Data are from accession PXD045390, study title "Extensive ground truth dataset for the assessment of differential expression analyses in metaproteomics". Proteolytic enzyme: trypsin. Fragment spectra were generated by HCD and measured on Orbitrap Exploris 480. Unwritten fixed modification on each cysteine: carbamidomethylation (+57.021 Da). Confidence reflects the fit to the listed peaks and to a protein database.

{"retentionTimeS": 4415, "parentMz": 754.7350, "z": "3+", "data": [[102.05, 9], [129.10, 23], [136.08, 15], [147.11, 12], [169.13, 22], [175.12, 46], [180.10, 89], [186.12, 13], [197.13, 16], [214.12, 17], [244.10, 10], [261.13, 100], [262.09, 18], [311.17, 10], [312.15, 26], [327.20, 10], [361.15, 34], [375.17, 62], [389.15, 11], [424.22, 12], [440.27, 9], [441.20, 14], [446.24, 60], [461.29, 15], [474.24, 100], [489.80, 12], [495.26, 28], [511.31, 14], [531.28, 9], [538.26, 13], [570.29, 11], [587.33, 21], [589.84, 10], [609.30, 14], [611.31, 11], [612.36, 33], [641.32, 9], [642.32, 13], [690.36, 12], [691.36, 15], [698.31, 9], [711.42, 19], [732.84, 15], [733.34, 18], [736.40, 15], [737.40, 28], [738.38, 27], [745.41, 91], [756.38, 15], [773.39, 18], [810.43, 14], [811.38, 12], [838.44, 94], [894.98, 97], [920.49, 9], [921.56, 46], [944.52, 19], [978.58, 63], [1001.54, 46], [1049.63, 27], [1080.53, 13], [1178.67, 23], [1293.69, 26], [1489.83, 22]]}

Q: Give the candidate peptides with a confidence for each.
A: IM[Oxidation]NVIGEPVDEAGPLVTAHKR (confidence 0.99)

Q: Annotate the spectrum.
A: 102.05 (E immonium) | 175.12 (y1) | 186.12 (internal-NV-CO) | 197.13 (b2-CH4SO) | 214.12 (internal-NV) | 261.13 (b2) | 262.09 (internal-M[Oxidation]N) | 311.17 (b3-CH4SO) | 312.15 (internal-PVD) | 327.20 (internal-NVI) | 361.15 (internal-M[Oxidation]NV) | 375.17 (b3) | 440.27 (y3) | 441.20 (internal-EPVD) | 446.24 (a4) | 461.29 (y8 2+) | 474.24 (b4) | 489.80 (y9 2+) | 511.31 (y4) | 570.29 (b5-NH3) | 587.33 (b5) | 589.84 (y11 2+) | 612.36 (y5) | 711.42 (y6) | 736.40 (y14-H2O 2+) | 745.41 (y14 2+) | 773.39 (b7) | 838.44 (y16 2+) | 894.98 (y17 2+) | 921.56 (y8) | 944.52 (y18 2+) | 978.58 (y9) | 1001.54 (y19 2+) | 1049.63 (y10) | 1178.67 (y11) | 1293.69 (y12) | 1489.83 (y14)

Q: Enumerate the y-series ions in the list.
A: y1, y3, y4, y5, y6, y8, y9, y10, y11, y12, y14, y16, y17, y18 and y19.

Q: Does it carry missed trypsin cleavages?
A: The enzyme failed to cut after K20, giving a count of 1.

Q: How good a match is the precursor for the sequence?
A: The theoretical m/z is 754.7352, which gives an error of -0.3 ppm.